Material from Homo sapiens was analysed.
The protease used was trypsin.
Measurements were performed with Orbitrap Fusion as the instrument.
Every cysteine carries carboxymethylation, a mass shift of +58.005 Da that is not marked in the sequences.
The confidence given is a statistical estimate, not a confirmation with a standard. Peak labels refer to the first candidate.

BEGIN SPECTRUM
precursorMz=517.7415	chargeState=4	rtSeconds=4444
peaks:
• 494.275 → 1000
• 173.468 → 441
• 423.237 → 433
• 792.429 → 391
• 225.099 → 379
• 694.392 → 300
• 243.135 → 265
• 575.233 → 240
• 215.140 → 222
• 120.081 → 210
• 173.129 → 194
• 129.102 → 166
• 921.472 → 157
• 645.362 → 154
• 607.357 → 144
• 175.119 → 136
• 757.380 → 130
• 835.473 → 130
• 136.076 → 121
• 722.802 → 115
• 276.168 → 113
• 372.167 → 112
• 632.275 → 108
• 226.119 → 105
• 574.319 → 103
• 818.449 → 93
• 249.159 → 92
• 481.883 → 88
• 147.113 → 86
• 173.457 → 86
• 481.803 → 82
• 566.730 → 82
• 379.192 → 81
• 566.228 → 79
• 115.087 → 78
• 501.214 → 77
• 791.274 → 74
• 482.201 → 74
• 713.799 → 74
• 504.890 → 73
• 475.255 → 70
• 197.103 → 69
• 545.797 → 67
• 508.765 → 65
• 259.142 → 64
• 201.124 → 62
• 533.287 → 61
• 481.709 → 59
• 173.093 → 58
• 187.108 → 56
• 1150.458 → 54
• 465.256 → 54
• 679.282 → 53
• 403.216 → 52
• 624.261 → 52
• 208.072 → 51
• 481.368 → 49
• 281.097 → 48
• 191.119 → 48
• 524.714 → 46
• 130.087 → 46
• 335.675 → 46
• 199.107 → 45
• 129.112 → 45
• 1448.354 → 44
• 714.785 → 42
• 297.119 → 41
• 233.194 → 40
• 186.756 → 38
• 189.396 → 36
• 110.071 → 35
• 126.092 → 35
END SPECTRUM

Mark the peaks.
175.119: y1
276.168: y2
423.237: y3
494.275: y4
607.357: y5
694.392: y6
225.099: b2
372.167: b3
501.214: b4
791.274: b6
524.714: b8(2+)
575.233: b9(2+)
259.142: y2-17
403.216: y7-17(2+)
566.228: b9-18(2+)
566.730: b9-17(2+)
679.282: b11-17(2+)
722.802: b12-17(2+)
197.103: a2
173.129: SL-28 internal
199.107: TP internal
201.124: SL internal
226.119: PQ internal
110.071: imm H
120.081: imm F

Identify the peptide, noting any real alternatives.
SHFECEKETPQSLAFTR 99%

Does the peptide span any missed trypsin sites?
Yes, 1; the enzyme did not cut after K7.

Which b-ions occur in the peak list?
b2, b3, b4, b6, b8 and b9.